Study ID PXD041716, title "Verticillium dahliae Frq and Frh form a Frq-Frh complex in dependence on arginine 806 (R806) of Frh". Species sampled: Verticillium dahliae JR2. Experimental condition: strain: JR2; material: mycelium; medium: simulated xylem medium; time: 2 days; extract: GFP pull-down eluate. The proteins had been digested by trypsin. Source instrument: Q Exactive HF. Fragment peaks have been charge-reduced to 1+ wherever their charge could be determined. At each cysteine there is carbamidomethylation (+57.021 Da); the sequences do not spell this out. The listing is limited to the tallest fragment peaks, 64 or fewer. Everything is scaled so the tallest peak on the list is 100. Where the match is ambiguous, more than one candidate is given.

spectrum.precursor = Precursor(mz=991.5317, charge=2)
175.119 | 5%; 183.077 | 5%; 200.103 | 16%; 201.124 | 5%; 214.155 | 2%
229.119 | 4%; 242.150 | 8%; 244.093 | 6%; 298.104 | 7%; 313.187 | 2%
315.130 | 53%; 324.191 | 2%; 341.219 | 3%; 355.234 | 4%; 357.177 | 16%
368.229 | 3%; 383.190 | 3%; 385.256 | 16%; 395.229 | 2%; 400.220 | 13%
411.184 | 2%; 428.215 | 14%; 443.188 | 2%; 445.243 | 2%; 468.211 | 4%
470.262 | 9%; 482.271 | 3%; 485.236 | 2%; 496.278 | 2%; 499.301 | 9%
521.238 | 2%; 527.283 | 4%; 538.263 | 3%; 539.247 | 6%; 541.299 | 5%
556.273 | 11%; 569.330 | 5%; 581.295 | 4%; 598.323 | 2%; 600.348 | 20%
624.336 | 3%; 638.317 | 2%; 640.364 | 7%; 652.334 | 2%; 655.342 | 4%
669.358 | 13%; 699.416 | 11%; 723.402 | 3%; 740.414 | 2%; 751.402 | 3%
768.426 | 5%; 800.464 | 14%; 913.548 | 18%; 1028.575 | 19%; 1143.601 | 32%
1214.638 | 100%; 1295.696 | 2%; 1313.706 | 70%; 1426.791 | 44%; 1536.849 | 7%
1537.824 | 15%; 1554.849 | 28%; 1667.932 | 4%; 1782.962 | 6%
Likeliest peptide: AQDIQLVADDLTVTNPIR
Match probability: 99%
Modified residues: none
Molecular formula: C85H144N24O30
Calculated mass: 1981.0480 Da
Error: +0.4 ppm
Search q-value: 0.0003
Species: Verticillium dahliae
Observed mass: 1981.049 Da
Order not fixed by the main ion series: A1-Q2, P16-I17
Marked peaks:
y1	175.119
b2-NH3	183.077
b2	200.103
int. TV	201.124
int. IQ-CO	214.155
int. DI	229.119
int. IQ	242.150
int. QD	244.093
b3-NH3	298.104
b3	315.130
int. QLV	341.219
int. IQL	355.234
int. QDI	357.177
y3-NH3	368.229
y3	385.256
a4	400.220
b4-NH3	411.184
b4	428.215
int. DIQL	470.262
y4-NH3	482.271
int. QDIQ	485.236
y4	499.301
b5-H2O	538.263
b5-NH3	539.247
b5	556.273
y5	600.348
b6-NH3	652.334
b6	669.358
y6	699.416
b7-NH3	751.402
b7	768.426
y7	800.464
y8	913.548
y9	1028.575
y10	1143.601
y11	1214.638
y12-H2O	1295.696
y12	1313.706
y13	1426.791
y14-H2O	1536.849
y14-NH3	1537.824
y14	1554.849
y15	1667.932
y16	1782.962